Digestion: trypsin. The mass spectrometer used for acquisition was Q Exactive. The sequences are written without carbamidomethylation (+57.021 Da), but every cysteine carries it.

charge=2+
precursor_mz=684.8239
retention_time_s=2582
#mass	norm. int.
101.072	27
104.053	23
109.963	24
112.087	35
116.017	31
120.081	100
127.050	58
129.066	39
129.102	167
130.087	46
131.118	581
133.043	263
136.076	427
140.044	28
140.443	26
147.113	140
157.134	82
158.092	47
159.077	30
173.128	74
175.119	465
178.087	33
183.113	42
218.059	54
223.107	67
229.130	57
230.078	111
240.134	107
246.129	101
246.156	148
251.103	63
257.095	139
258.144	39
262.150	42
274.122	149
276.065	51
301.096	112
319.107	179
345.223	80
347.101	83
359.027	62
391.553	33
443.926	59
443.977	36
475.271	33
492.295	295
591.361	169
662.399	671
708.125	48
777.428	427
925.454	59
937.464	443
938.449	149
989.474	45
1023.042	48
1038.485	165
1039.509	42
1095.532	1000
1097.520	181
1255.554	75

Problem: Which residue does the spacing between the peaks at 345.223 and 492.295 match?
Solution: The step is 147.072; phenylalanine (F) has residue mass 147.068 and matches it.

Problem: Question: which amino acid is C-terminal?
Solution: It is arginine (R).

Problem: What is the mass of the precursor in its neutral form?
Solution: The calculation (m/z − 1.00728) × 2 returns 1367.633 Da.

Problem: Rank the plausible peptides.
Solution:
#1 ICGTCDAVFVAR (99%)

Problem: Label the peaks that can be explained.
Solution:
112.087 → imm(R-NH3)
120.081 → imm(F)
133.043 → imm(C(cam))
158.092 → y1-NH3
159.077 → int GT
175.119 → y1
218.059 → int CG
229.130 → y2-NH3
246.129 → a2
246.156 → y2
274.122 → b2
276.065 → int CD
301.096 → int CGT-H2O
319.107 → int CGT
345.223 → y3
347.101 → int CDA
475.271 → y4-NH3
492.295 → y4
591.361 → y5
662.399 → y6
777.428 → y7
937.464 → y8
1095.532 → y10
1255.554 → y11

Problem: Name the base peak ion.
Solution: The ion y10 accounts for m/z 1095.532: the last 10 residues (GTCDAVFVAR), charge 1+.

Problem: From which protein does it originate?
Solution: 4Fe4S-binding SPASM domain-containing protein (TPHV1_230021, A0A0B7GTH2, Treponema phagedenis), residues 89 to 100; number of other genes with the same peptide: 1.

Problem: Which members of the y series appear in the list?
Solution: y1, y2, y3, y4, y5, y6, y7, y8, y10 and y11.